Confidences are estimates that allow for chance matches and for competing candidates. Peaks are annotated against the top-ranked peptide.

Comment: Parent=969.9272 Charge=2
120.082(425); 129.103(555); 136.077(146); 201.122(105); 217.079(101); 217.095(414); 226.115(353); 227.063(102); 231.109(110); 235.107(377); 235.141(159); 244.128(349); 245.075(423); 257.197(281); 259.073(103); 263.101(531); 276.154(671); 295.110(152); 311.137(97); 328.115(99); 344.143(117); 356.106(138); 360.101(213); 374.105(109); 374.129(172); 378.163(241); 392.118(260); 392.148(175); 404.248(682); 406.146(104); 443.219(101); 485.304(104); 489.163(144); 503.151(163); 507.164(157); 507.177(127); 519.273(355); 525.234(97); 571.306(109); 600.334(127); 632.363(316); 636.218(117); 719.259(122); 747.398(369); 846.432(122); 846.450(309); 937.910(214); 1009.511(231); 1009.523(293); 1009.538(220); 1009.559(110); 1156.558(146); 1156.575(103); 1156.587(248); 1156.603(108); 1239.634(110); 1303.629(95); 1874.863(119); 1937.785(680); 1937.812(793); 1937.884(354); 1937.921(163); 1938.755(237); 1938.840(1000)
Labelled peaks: 120.082 is imm. F, 136.077 is imm. Y, 235.107 is a2, 263.101 is b2, 276.154 is y2, 374.129 is b3-H2O, 392.148 is b3, 404.248 is y3, 489.163 is b4-H2O, 507.177 is b4, 519.273 is y4, 525.234 is internal FYVD, 632.363 is y5, 636.218 is b5, 719.259 is b6-CH4SO, 747.398 is y6, 846.450 is y7, 1009.523 is y8, 1156.587 is y9, 1239.634 is y10-CH4SO, 1303.629 is y10, 1938.840 is precursor
Proposed peptide: FDEDEM(ox)FYVDLDKKE - secure
Modified residues: oxidation on M6 | Elemental formula: C86H123N17O32S | Precursor mass error: +8.1 ppm | Explained intensity: 43% | Bond coverage: 12 of 14 | Order not fixed by the main ion series: F1-D2, K14-E15

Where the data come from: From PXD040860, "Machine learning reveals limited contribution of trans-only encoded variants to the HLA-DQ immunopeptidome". Sample source (organism): Homo sapiens. Conditions of this sample: run type: fraction series; strain: IHW09084; material: HLA-homozygous B lymphoblastoid cells; medium: RPMI with 15% fetal bovine serum and sodium pyruvate; extract: HLA-DQ-bound peptides (SPVL3 antibody affinity eluate); fraction: RP-HPLC fraction 22. There was no protease digestion in this experiment. Mass spectrometer: TripleTOF 5600.